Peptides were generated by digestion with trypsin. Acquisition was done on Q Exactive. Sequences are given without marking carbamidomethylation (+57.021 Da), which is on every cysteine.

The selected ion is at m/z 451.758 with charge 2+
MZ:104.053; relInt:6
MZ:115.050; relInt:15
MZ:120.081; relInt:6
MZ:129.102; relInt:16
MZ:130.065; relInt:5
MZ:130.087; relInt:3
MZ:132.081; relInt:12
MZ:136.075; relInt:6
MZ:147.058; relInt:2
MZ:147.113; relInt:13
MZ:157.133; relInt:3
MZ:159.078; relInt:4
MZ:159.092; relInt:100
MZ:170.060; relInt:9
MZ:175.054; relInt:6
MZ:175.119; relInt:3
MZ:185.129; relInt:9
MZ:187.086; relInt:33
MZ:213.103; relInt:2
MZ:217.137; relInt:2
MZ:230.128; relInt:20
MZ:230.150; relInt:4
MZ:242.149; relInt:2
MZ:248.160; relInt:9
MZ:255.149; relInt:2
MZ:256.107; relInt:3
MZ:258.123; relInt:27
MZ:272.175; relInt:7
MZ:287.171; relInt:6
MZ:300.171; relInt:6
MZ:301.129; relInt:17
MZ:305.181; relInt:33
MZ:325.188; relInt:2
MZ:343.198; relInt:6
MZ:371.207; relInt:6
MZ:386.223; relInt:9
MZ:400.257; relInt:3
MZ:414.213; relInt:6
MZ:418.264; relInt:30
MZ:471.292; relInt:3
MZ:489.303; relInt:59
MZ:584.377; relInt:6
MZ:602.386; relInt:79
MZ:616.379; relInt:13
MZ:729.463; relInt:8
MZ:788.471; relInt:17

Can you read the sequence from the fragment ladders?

The precursor's neutral mass is 901.501 Da, given m/z 451.758 and charge 2+.

In the y series, reading runs from the C-terminus and begins at water plus a proton (19.018):
y1 147.113: +128.095 = K
y2 248.160: +101.047 = T
y3 305.181: +57.021 = G
y4 418.264: +113.083 = L/I
y5 489.303: +71.039 = A
y6 602.386: +113.083 = L/I
y7 788.471: +186.085 = W
Last y ion to whole peptide (MH+): 114.04 = maybe N, or G + G

b fragments, read from the N-terminus, starting with one proton (1.007):
b? 115.050: +114.043 = maybe N, or G + G
b? 301.129: +186.079 = W
b? 414.213: +113.084 = L/I

Partial sequence: {114.043}WLALGTK. Leu and Ile weigh the same, so both are written L.

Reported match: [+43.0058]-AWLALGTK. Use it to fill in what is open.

[+43.0058]-A weighs 114.043, for the gap of 114.043.
The peptide's calculated mass is 901.502 Da.

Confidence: 85%
Peak identities: [(159.092, "imm. W"), (602.386, "y6"), (489.303, "y5"), (305.181, "y3"), (418.264, "y4"), (301.129, "b2"), (788.471, "y7"), (129.102, "y1-H2O"), (115.050, "b1"), (147.113, "y1"), (248.160, "y2"), (185.129, "int. LA"), (272.175, "int. WL-CO"), (300.171, "int. WL"), (584.377, "y6-H2O"), (371.207, "int. WLA"), (414.213, "b3"), (287.171, "y3-H2O"), (343.198, "int. ALGT"), (230.150, "y2-H2O"), (471.292, "y5-H2O"), (400.257, "y4-H2O"), (157.133, "int. LA-CO"), (130.087, "y1-NH3"), (242.149, "int. ALG")]